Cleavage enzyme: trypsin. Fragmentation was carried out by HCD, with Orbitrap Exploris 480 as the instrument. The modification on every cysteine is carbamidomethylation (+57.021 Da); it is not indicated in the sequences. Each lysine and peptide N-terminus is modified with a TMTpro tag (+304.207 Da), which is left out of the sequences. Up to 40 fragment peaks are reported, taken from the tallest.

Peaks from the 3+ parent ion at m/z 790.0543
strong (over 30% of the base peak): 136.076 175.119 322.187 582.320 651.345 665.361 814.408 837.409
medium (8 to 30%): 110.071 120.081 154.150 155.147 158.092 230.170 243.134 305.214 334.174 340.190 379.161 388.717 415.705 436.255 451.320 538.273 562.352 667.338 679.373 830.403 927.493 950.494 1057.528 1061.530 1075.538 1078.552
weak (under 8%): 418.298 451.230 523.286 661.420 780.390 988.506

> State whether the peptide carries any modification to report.
Yes, as follows: oxidation on M8.

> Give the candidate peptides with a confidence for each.
1) MSQYLESM[Oxidation]QIGDTIEFR | high, 99%

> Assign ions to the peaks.
imm. F: 120.08
imm. Y: 136.08
y1-NH3: 158.09
y1: 175.12
internal LE: 243.13
cleaved tag: 305.21
y2: 322.19
internal SQY: 379.16
b1: 436.26
y3: 451.23
b2: 523.29
b3: 651.35
y5: 665.36
y6: 780.39
b4: 814.41
y7: 837.41
b5: 927.49
y8: 950.49
y9-NH3: 1061.53
y9: 1078.55

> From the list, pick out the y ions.
y1, y2, y3, y5, y6, y7, y8 and y9.

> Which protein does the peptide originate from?
NADH-cytochrome b5 reductase 3 (CYB5R3, P00387), residues 127 to 143.

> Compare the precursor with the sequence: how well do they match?
Using the theoretical m/z of 790.0543, one obtains an error of 0.0 ppm.

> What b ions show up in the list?
b1, b2, b3, b4 and b5.